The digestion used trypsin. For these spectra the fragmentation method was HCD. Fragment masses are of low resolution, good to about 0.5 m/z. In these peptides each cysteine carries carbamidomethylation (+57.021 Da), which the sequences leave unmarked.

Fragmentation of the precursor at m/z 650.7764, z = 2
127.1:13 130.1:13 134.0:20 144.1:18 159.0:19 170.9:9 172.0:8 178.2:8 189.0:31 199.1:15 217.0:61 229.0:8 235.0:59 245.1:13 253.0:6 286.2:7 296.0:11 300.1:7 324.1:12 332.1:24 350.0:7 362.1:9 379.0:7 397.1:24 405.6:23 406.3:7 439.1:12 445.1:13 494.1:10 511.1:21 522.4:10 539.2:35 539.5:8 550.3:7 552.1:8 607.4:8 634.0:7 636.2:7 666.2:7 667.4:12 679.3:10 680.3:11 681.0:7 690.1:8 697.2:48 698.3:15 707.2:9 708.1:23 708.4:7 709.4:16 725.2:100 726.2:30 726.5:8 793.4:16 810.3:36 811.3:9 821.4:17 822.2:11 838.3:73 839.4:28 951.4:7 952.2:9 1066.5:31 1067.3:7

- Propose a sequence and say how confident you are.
  1) GNDDHWIIDTD [very strong]

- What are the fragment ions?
  y1 = 134.0, a2 = 144.1, imm(W) = 159.0, b2 = 172.0, y2-H2O = 217.0, y2 = 235.0, y3-H2O = 332.1, y3 = 350.0, y4-H2O = 445.1, b5 = 539.2, b6-H2O = 707.2, b6 = 725.2, b6 M+1 = 726.2, b7-NH3 = 821.4, b7-NH3 M+1 = 822.2, b7 = 838.3, b7 M+1 = 839.4, b8 = 951.4, b9 = 1066.5, b9 M+1 = 1067.3

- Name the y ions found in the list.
  y1, y2 and y3.

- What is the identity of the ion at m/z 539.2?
  The ion b5 gives the peak at m/z 539.2; it corresponds to the first 5 residues (GNDDH), charge 1+.